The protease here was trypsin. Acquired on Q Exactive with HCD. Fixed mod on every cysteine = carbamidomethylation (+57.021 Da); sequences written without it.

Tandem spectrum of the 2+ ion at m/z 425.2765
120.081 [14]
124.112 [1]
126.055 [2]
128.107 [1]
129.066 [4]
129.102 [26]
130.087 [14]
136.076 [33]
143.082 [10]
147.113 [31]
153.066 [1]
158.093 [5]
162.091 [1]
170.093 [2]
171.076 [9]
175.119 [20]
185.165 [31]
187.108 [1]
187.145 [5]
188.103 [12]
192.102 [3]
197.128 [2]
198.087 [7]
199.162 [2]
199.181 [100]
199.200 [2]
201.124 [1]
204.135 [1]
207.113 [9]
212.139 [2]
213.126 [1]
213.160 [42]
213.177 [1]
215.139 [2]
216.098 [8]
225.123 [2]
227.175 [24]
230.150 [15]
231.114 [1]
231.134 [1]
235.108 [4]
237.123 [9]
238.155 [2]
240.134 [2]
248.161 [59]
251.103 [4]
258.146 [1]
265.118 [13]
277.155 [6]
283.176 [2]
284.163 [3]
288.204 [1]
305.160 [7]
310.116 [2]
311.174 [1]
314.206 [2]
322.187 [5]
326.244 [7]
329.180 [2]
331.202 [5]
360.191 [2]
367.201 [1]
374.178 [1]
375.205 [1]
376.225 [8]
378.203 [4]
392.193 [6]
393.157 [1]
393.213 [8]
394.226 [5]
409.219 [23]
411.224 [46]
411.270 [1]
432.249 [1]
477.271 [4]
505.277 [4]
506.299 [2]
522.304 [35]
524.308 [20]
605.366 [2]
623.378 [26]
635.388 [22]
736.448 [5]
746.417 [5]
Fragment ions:
m/z 147.113: y1
m/z 248.161: y2
m/z 411.224: y3
m/z 524.308: y4
m/z 623.378: y5
m/z 227.175: b2
m/z 326.244: b3
m/z 129.102: y1-H2O
m/z 130.087: y1-NH3
m/z 230.150: y2-H2O
m/z 231.134: y2-NH3
m/z 393.213: y3-H2O
m/z 506.299: y4-H2O
m/z 605.366: y5-H2O
m/z 199.181: a2
m/z 185.165: internal-IV-CO
m/z 213.160: internal-IV
m/z 237.123: internal-YT-CO
m/z 265.118: internal-YT
m/z 277.155: internal-LY
m/z 360.191: internal-LYT-H2O
m/z 376.225: internal-VLY
m/z 378.203: internal-LYT
m/z 477.271: internal-VLYT
m/z 136.076: imm. Y
First choice: LIVLYTK
How sure: 99%
Chemical formula: C42H72N8O10
Explained intensity: 65%
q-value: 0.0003
Order not shown by the fragments: none